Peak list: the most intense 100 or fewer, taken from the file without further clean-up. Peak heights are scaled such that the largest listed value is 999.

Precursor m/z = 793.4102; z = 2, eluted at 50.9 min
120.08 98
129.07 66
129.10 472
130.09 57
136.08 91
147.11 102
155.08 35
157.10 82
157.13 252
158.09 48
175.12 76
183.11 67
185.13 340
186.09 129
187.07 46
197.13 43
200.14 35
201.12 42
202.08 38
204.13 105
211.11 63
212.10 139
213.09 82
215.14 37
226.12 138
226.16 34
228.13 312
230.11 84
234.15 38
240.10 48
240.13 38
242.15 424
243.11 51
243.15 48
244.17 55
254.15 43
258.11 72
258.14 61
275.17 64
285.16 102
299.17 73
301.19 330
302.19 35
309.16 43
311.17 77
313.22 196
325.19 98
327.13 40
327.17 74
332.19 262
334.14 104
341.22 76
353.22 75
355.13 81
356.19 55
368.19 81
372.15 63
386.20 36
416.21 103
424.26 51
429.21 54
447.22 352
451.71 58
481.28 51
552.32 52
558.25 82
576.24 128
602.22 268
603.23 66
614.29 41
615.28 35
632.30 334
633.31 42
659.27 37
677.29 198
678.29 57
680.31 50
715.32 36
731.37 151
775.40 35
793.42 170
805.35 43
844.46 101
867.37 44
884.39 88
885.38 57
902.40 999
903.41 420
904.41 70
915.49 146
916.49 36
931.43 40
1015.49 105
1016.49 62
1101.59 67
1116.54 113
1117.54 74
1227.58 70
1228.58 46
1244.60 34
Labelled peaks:
  147.11 y1 +K
  204.13 y2 +G
  275.17 y3 +A
  332.19 y4 +G
  447.22 y5 +N[+0.9840]
  632.30 y7 +GQ
  731.37 y8 +V
  844.46 y9 +L
  915.49 y10 +A
  1101.59 y12 +SV
  228.13 b2 +IN
  299.17 b3 +A
  356.19 b4 +G
  129.10 y1-H2O
  130.09 y1-NH3
  258.14 y3-NH3
  558.25 y6-NH3
  615.28 y7-NH3
  211.11 b2-NH3
  200.14 a2
  186.09 internal GAG
  240.10 internal AGE-H2O
  258.11 internal AGE
  285.16 internal VGQ
  341.22 internal ALVG
  372.15 internal NAGE
  633.31 y7+i
  916.49 y10+i
Interpretation: INAGESVALVGQN[+0.9840]GAGK
Probability correct: 0.99
Could also be: n/a
Modifications: deamidation on N13 | Precursor mass error: -3.1 ppm | Explained intensity: 32% | Cleavages seen: 13 of 16 | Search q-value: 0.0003 | Protein: ABC transporter, ATP-binding protein, HlyB family (TDE_0185, Q73RA6)

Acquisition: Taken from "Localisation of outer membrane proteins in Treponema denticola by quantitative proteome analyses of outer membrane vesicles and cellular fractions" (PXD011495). The sample was prepared from Treponema denticola ATCC 35405. Recorded for this sample: strain: ATCC 35405. The enzyme used for digestion was trypsin. Spectra were acquired by HCD fragmentation; the instrument was Q Exactive.